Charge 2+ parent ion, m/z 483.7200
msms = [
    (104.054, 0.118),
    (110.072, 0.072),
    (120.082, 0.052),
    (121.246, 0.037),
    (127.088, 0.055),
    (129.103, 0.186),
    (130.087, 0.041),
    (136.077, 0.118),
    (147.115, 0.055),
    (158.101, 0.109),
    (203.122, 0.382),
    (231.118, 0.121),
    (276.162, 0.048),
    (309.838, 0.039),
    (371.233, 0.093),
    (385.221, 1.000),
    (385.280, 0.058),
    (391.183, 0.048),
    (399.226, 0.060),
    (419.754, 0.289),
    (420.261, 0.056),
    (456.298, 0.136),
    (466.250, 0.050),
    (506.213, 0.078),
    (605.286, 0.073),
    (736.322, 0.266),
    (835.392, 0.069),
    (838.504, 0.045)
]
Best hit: MVMVDDEK
Reliability: 99%
Modified residues: none; Chemical formula: C39H67N9O15S2; Precursor error: +5.8 ppm; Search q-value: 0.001; From protein: Glycine--tRNA ligase beta subunit (glyS, A0A1M6A5V4); Protein positions: 659-666; Residues whose order the peaks leave open: D6-E7
Interpreted peaks: 104.05 = imm. M, 129.10 = y1-H2O+, 130.09 = y1-NH3+, 147.12 = y1+, 203.12 = a2+, 231.12 = b2+, 391.18 = y3+, 506.21 = y4+, 605.29 = y5+, 736.32 = y6+, 835.39 = y7+

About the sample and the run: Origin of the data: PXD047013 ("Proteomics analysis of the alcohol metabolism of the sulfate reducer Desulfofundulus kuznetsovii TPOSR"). Organism of origin: Desulfofundulus sp. TPOSR. Conditions of this sample: strain: TPOSR (DSM 110707); genome: GCF_011393055.1; material: cells; treatment: methanol (20 mM) as electron donor; time: mid-exponential phase. Enzyme used for proteolysis: trypsin. Instrument used: Orbitrap Exploris 480. Fragmentation used: HCD.